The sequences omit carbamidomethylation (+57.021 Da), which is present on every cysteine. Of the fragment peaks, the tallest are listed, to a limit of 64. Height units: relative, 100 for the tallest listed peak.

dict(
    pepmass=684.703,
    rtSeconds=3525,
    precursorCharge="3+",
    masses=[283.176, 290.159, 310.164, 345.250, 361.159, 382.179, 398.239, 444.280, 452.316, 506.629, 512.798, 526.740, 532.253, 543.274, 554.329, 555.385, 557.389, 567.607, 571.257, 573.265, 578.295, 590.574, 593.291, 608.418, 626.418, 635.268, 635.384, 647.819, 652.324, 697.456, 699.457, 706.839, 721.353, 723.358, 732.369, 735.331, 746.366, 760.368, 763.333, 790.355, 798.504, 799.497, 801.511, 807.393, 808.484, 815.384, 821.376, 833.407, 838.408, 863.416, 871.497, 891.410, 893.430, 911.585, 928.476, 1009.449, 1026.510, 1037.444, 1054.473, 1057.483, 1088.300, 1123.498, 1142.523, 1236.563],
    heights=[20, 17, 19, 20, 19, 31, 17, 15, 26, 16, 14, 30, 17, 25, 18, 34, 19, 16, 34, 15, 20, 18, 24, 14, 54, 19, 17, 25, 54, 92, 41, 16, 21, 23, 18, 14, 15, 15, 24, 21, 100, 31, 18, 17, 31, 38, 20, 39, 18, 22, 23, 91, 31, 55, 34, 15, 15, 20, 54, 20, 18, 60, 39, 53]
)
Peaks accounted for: 345.250 [y3]; 382.179 [b6++]; 555.385 [y5]; 571.257 [b10++]; 626.418 [y6]; 697.456 [y7]; 798.504 [y8]; 863.416 [a8]; 891.410 [b8]; 911.585 [y9]; 1037.444 [b9-NH3]; 1054.473 [b9]; 1123.498 [b10-H2O]; 1236.563 [b11-H2O]
Possible peptides:
1. KVEDYQAGYSLTAAPIVVK, near certain
PTMs: none
Monoisotopic mass: 2051.0939 Da
Bond coverage: 9 of 18
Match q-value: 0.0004
Residues whose order the peaks leave open: K1-Q6, A7-G8, P15-I16, V17-K19

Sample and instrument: Peptides were generated by digestion with trypsin. Mass spectrometer used: timsTOF Pro.